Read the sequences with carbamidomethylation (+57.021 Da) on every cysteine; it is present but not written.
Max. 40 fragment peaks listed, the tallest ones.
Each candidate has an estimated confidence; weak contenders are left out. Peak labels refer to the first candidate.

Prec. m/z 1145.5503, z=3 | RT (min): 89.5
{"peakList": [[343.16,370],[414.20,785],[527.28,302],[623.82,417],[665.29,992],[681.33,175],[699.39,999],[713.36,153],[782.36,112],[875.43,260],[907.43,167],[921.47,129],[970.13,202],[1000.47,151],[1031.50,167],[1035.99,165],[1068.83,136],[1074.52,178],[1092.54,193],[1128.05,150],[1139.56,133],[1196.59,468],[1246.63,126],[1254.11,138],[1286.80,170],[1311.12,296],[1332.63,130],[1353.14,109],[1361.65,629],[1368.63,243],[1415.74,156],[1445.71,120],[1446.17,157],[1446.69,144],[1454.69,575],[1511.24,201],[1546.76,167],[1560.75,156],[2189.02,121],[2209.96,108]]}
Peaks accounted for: b3 at 343.16, b4 at 414.20, b5 at 527.28, y10^2 at 623.82, y11^2 at 681.33, y6 at 699.39, b6 at 713.36, y13^2 at 782.36, y15^2 at 907.43, y16^2 at 1000.47, y26^3 at 1031.50, y17^2 at 1035.99, y18^2 at 1092.54, y19^2 at 1128.05, precursor-18^3 at 1139.56, y20^2 at 1196.59, y10 at 1246.63, y21^2 at 1254.11, b22^2 at 1311.12, y23-17^2 at 1353.14, y11 at 1361.65, b23^2 at 1368.63, y24-17^2 at 1446.17, y24^2 at 1454.69, y25^2 at 1511.24, y26^2 at 1546.76, b19 at 2189.02
ID: DVQALWTNDHALAWHLSDDFREDPVAWAR, probability 99%
Modifications: none
Monoisotopic mass: 3433.6228 Da
Protein match: Sushi domain-containing protein 2 (SUSD2, Q9UGT4)
Location: 262-290
Species: Homo sapiens

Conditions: organism=Homo sapiens. Experimental condition: material: lung tissue; clinical group: adjacent non-malignant lung tissue; method: nanoLC-MS/MS, Q Exactive Plus, data-dependent, label-free. Enzyme used for proteolysis: trypsin. Fragmentation method: HCD.